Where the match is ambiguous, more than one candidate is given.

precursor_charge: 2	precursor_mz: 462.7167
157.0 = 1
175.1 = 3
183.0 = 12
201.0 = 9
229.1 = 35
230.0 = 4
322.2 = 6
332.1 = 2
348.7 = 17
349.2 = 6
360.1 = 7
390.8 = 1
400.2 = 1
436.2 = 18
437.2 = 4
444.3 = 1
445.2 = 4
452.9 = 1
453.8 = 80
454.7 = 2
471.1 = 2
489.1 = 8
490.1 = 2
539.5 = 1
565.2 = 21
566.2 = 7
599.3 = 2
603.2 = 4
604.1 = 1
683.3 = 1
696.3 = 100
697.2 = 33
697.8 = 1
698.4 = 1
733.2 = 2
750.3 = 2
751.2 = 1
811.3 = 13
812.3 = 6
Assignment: LDMENFR
Assignment confidence: very strong, 99%
Mods: none
Formula: C39H61N11O13S
Calculated monoisotopic mass: 923.4171 Da
Mass error: +1.9 ppm
Matched intensity: 89%
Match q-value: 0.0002
Protein: Inter-alpha-trypsin inhibitor heavy chain H2 (ITIH2, P19823)
Organism: Homo sapiens
Observed mass: 923.419 Da
Cleavage: one end was not made by the enzyme
Interpreted peaks:
175.1: y(1)
322.2: y(2)
436.2: y(3)
565.2: y(4)
696.3: y(5)
348.7: y(5)^2
811.3: y(6)
229.1: b(2)
360.1: b(3)
489.1: b(4)
603.2: b(5)
750.3: b(6)
471.1: b(4)-H2O
201.0: a(2)
453.8: prec-H2O^2
437.2: y(3) 13C
490.1: b(4) 13C
566.2: y(4) 13C
604.1: b(5) 13C
697.2: y(5) 13C
751.2: b(6) 13C
812.3: y(6) 13C

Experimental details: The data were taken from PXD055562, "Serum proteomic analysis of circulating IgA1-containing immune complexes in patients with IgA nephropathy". In terms of species, the sample is from Homo sapiens. The study asks which serum proteins travel with IgA1 in circulating immune complexes in IgA nephropathy. Serum IgA1 from patients and healthy controls was purified and separated by size exclusion chromatography into three molecular forms: immune complexes, polymeric IgA1 and monomeric IgA1. Each form was proteolytically digested and its proteome profiled by LC-MS. The sample: material: blood serum; extract: monomeric IgA1 fraction. The digest was prepared with trypsin. The spectra were recorded on LTQ Orbitrap Velos. MS2 resolution: low (0.5 m/z tolerance).